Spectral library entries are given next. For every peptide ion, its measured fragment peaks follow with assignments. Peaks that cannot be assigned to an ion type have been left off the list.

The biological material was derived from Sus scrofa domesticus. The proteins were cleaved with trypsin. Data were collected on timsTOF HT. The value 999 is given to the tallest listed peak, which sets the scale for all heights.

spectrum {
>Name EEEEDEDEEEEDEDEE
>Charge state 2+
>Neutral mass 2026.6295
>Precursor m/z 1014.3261
|Peak|Peak m/z|abundance|assignment|
|-----|-----|-----|-----|
|1|374.115|107|y3-H2O|
|2|517.185|207|b4|
|3|618.179|305|y5-H2O|
|4|632.204|338|b5|
|5|636.200|861|y5|
|6|747.235|90|y6-H2O|
|7|761.242|258|b6|
|8|765.239|804|y6|
|9|876.276|795|b7|
|10|894.279|475|y7|
|11|987.311|246|b8-H2O|
|12|1005.320|999|b8|
|13|1023.324|173|y8|
|14|1116.345|45|b9-H2O|
|15|1134.365|571|b9|
|16|1152.383|107|y9|
|17|1263.423|366|b10|
|18|1392.450|274|b11|
|19|1636.512|174|b13|
|20|1640.535|55|y13|
|21|1880.571|83|b15|
}
Confidence: 99%